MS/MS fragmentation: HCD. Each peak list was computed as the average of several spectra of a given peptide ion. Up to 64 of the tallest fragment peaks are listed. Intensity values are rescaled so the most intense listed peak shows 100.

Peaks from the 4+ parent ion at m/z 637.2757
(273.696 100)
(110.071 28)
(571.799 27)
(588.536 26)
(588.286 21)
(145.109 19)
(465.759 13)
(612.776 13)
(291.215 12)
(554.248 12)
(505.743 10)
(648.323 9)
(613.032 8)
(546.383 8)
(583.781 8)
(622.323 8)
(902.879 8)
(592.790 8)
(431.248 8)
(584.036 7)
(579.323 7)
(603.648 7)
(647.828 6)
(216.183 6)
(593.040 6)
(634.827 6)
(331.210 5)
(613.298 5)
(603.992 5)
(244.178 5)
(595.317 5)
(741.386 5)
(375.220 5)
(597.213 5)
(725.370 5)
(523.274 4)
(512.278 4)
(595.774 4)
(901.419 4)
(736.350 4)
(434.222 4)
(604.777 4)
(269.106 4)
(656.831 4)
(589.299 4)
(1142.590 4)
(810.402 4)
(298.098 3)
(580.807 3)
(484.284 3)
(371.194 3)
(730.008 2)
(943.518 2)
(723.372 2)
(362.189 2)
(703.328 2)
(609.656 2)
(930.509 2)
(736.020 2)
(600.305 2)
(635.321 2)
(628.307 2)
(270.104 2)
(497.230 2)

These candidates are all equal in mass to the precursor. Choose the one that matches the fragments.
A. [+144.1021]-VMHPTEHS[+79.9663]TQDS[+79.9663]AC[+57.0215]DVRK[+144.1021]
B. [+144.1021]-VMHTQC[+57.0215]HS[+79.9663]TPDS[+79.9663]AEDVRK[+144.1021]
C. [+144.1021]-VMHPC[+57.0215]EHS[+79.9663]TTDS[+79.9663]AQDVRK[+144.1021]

[+144.1021]-VMHTQC[+57.0215]HS[+79.9663]TPDS[+79.9663]AEDVRK[+144.1021], labeled B. Number of matched b and y ions: 7 for A, 11 for B and 7 for C.

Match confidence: fairly high, 85%
Alternatives: [+144.1021]-VMHTQC[+57.0215]HST[+79.9663]PDS[+79.9663]AEDVRK[+144.1021] - very low, 10%
What each peak is, taking the likeliest candidate: immonium H 110.071, intact tag 145.109, a1 216.183, b1 244.178, internal MH 269.106, internal C[+57.0215]H-CO 270.104, y3++ 273.696, y1 291.215, internal C[+57.0215]H 298.098, y4++ 331.210, b5-H2O++ 362.189, b5++ 371.194, b2 375.220, y6++ 431.248, y7-H3PO4++ 465.759, a3 484.284, y7-H2O++ 505.743, b3 512.278, y8-H3PO4++ 523.274, y3 546.383, b8-H3PO4++ 554.248, y9-H3PO4++ 571.799, b4-H2O 595.317, b9-H3PO4++ 604.777, precursor-H3PO4++++ 612.776, precursor-H3PO4++++ isotope 613.032, y10-H3PO4++ 622.323, b5-H2O 723.372, b5 741.386, b6 901.419, y7-H3PO4 930.509, y9-H3PO4 1142.590